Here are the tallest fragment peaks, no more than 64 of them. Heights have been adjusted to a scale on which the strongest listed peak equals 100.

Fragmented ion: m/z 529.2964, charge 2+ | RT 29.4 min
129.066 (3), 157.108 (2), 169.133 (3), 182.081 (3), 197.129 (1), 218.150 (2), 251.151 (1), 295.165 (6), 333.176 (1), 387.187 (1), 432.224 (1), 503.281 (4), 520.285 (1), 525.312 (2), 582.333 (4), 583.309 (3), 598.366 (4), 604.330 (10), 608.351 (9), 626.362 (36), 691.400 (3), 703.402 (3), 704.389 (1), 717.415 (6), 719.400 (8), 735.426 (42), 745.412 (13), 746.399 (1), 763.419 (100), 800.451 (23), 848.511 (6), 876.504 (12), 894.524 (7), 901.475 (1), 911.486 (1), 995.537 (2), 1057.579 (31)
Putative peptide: RPITGTHLY
Est. probability: 99%
Not ruled out: none
Formula: C48H76N14O13
Monoisotopic mass: 1056.5716 Da
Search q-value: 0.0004
Protein: StAR-related lipid transfer protein 7, mitochondrial (STARD7, Q9NQZ5)
Order not fixed by the main ion series: P2-G5
Annotated peaks:
129.066 3 unknown
157.108 2 unknown
169.133 3 unknown
182.081 3 y1
197.129 1 unknown
218.150 2 unknown
251.151 1 int. HL
295.165 6 y2
333.176 1 unknown
387.187 1 unknown
432.224 1 y3
503.281 4 unknown
520.285 1 precursor-H2O 2+
525.312 2 b5
582.333 4 unknown
583.309 3 unknown
598.366 4 a6
604.330 10 unknown
608.351 9 b6-H2O
626.362 36 b6
691.400 3 unknown
703.402 3 unknown
704.389 1 unknown
717.415 6 unknown
719.400 8 unknown
735.426 42 a7
745.412 13 b7-H2O
746.399 1 b7-NH3
763.419 100 b7
800.451 23 unknown
848.511 6 a8
876.504 12 b8
894.524 7 unknown
901.475 1 y8
911.486 1 unknown
995.537 2 unknown
1057.579 31 precursor

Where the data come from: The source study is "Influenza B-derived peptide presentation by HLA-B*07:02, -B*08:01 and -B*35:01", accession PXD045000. The sample derives from Homo sapiens. Sample details: strain: C1R.B*35:01; material: B-lymphoblastoid cells; genotype: transfected with HLA-B*35:01; treatment: uninfected; extract: HLA class I peptides immunopurified with W6/32 antibody; fraction: pool 4. Prep note: protease digestion skipped. MS/MS acquired on Q Exactive.